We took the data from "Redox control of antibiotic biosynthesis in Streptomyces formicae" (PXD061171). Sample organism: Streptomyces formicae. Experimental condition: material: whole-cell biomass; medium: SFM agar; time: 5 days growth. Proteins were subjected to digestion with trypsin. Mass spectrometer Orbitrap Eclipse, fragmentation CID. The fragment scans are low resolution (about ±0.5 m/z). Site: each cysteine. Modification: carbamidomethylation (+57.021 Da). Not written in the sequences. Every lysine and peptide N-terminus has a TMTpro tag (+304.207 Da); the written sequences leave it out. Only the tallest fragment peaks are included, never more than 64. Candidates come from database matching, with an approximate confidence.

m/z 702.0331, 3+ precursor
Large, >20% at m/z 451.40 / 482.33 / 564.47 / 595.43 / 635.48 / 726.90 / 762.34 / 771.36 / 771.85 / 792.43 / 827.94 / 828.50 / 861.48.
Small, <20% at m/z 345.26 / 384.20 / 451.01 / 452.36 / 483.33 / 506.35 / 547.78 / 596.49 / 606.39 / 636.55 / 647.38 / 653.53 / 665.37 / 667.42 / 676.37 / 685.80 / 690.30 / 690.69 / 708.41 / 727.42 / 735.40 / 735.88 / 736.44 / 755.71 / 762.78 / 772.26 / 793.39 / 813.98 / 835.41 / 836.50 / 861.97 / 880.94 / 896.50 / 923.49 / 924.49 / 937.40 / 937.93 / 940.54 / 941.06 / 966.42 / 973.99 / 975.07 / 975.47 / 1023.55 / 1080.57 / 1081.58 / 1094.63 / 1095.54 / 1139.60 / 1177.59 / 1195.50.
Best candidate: AMVEGMTDEQILHLGR
Posterior probability: 90%
Modified residues: only the fixed ones
Calculated monoisotopic mass: 2103.0777 Da
Explained intensity: 18%
Taxon: Streptomyces formicae
Precursor neutral mass: 2103.077 Da
Order not shown by the fragments: A1-V3, L14-R16
Ions assigned:
m/z 345.26: y3
m/z 482.33: y4
m/z 595.43: y5
m/z 596.49: y5+i
m/z 606.39: b3
m/z 676.37: y12-18^2
m/z 708.41: y6
m/z 735.40: b4
m/z 792.43: b5
m/z 793.39: b5+i
m/z 836.50: y7
m/z 923.49: b6
m/z 924.49: b6+i
m/z 1080.57: y9
m/z 1139.60: b8